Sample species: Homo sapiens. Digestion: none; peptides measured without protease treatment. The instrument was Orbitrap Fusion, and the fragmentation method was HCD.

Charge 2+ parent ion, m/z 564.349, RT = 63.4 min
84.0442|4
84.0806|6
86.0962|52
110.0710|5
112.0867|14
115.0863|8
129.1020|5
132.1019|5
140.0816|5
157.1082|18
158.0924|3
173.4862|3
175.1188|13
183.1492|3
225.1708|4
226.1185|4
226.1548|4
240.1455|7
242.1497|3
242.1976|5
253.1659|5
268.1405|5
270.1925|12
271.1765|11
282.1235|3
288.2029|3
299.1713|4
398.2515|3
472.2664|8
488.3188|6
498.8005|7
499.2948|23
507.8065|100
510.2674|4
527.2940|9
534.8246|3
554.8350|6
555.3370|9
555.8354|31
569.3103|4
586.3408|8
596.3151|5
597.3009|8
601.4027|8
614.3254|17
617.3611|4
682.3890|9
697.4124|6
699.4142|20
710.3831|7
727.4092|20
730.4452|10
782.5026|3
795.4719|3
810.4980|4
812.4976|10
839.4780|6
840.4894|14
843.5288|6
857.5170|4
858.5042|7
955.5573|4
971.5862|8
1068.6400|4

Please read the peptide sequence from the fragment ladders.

The precursor sits at m/z 564.349 with charge 2+, so the neutral mass is 1126.683 Da.

y series read C-terminus first; origin at water plus a proton (19.018):
y1 132.1019: +113.0841 = L/I
y2 288.2029: +156.1010 = R
y? 601.4027: +313.1998 = residues left unassigned
y? 730.4452: +129.0425 = E
y? 843.5288: +113.0836 = L/I
y? 971.5862: +128.0574 = Q
Beyond the last y ion, up to the whole peptide (MH+): 156.10 = R

b series from the N-terminal end, starting value H+ (1.007):
b? 398.2515: +397.2442 = residues left unassigned
b? 527.2940: +129.0425 = E
b? 614.3254: +87.0314 = S
b? 727.4092: +113.0838 = L/I
b? 840.4894: +113.0802 = L/I
(MH+ - H2O) less the final b ion: 269.19 = maybe L/I + R; order not shown

Spectrum assigned to RQLESLIRL (calc. 1126.682 Da). The ladders do not distinguish L from I.

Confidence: high, 99%
Peak identities:
- 86.0962: Imm-L/I
- 555.8354: precursor-NH3²⁺
- 499.2948: a4
- 727.4092: b6
- 699.4142: a6
- 614.3254: b5
- 840.4894: b7
- 112.0867: Imm-R-NH3
- 270.1925: y2-H2O
- 271.1765: y2-NH3
- 812.4976: a7
- 730.4452: y6
- 555.3370: precursor-H2O²⁺
- 527.2940: b4
- 971.5862: y8
- 601.4027: y5
- 597.3009: b5-NH3
- 498.8005: b8²⁺
- 710.3831: b6-NH3
- 843.5288: y7
- 268.1405: b2-NH3
- 596.3151: b5-H2O
- 132.1019: y1
- 84.0442: Imm-E-H2O
- 510.2674: b4-NH3
- 288.2029: y2
- 398.2515: b3